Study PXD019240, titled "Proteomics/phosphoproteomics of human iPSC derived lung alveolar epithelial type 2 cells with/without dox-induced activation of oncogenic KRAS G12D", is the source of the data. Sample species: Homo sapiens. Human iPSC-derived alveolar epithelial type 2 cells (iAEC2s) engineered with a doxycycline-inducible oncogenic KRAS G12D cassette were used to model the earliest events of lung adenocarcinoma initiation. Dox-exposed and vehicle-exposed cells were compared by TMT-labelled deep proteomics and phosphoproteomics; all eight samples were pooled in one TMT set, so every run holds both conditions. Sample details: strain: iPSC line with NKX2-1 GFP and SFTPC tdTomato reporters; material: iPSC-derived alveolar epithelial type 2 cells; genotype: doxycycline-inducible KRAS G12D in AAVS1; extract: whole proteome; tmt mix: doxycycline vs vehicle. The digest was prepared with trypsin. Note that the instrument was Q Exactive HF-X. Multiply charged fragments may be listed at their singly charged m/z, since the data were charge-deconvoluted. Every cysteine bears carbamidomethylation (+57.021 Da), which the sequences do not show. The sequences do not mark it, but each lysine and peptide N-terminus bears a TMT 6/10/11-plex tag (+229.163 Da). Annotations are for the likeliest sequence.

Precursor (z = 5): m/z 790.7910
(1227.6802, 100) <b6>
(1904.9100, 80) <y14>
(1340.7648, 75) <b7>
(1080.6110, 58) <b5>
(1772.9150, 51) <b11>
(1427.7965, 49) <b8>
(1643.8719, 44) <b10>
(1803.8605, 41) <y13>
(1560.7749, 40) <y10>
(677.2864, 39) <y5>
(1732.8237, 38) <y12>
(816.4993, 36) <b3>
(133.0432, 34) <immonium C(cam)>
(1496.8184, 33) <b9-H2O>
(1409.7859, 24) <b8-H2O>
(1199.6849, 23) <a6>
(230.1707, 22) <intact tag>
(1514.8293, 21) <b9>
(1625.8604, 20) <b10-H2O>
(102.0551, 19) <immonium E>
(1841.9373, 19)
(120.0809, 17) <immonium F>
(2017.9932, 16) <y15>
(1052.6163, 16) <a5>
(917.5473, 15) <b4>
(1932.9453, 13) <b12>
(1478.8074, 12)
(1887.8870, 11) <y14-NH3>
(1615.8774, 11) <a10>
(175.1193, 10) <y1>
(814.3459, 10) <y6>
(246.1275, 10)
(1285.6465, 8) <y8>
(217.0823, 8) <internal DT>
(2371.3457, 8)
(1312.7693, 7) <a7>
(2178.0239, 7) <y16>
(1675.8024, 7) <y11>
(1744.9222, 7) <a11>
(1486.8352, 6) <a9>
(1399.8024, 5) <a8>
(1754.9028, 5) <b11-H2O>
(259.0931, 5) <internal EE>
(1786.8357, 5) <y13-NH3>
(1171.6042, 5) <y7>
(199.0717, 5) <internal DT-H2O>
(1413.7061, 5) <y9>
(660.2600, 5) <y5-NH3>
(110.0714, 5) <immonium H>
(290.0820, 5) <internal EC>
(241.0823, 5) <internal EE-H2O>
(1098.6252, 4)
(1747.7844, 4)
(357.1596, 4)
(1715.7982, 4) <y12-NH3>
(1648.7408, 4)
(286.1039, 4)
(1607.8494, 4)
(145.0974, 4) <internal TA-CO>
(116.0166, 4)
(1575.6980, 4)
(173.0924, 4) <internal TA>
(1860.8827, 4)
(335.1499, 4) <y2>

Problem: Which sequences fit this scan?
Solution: NKDTYFLSSEECITAGDFQNKHPNMCR - 99%

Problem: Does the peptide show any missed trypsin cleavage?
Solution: 2, on the C-terminal side of K2 and K21.

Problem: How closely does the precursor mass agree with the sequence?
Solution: Since the calculated m/z is 790.7906, the error works out to +0.5 ppm.